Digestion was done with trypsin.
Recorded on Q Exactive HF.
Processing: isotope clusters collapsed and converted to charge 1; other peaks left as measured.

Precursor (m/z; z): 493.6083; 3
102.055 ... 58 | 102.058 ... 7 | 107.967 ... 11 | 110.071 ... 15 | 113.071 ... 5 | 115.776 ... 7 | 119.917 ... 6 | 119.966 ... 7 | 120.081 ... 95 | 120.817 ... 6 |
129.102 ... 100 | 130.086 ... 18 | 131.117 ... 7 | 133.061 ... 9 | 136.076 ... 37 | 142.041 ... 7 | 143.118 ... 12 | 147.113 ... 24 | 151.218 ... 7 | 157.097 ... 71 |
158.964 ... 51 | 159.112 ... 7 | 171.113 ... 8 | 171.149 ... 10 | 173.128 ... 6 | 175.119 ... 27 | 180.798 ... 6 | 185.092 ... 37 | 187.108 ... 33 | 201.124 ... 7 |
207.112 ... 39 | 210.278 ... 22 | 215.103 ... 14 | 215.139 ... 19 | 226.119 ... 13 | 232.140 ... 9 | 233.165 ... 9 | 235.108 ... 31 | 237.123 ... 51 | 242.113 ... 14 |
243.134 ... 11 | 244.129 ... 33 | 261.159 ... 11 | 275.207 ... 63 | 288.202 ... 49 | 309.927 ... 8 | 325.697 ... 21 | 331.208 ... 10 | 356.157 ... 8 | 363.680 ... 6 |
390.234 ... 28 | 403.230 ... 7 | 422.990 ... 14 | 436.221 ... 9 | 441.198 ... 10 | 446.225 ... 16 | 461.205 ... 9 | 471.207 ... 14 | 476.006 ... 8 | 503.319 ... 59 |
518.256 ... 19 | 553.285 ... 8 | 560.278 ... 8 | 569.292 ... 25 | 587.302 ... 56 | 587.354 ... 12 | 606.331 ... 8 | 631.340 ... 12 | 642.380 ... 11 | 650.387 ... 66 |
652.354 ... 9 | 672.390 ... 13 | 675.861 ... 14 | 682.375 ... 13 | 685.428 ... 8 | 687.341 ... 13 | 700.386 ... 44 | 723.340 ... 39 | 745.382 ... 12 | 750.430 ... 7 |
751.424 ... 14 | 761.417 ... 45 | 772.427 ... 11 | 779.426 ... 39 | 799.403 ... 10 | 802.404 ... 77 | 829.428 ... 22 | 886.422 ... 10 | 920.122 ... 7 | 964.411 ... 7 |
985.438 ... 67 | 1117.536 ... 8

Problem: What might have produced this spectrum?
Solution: KLEESLEFLDKK, probability 0.99

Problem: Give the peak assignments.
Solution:
y1 +K	147.113
y2 +K	275.207
y3 +D	390.234
y4 +L	503.319
y5 +F	650.387
y5^2+	325.697
y6 +E	779.426
y11^2+	675.861
b5	587.302
b6 +L	700.386
b7 +E	829.428
y1-H2O	129.102
y1-NH3	130.086
y3-NH3^2+	187.108
y6-H2O	761.417
b5-H2O	569.292
b6-H2O	682.375
a6	672.390
imm. E	102.055
imm. F	120.081

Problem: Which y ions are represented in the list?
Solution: y1, y2, y3, y4, y5, y6 and y11.

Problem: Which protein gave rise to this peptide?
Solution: Uncharacterized protein (NVIE_029750, A0A060HL58), residues 117 to 128.